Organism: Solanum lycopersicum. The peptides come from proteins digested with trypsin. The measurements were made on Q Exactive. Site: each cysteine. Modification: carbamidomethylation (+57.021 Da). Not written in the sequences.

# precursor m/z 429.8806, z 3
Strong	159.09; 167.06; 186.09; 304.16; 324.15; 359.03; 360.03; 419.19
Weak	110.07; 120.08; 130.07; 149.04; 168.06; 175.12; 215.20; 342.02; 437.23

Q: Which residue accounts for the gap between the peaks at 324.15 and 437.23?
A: Observed 113.08, residue mass 113.08, matched to leucine or isoleucine (L/I).

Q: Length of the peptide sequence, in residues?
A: 9 amino acid residues.

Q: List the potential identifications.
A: WHIFWVDER - very high

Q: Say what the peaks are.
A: 304.16 = y2, 159.09 = Imm-W, 324.15 = b2, 419.19 = y3, 175.12 = y1, 437.23 = b3, 120.08 = Imm-F, 110.07 = Imm-H

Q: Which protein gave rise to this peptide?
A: 6-phosphogluconolactonase (A0A3Q7FMP2), residues 135 to 143.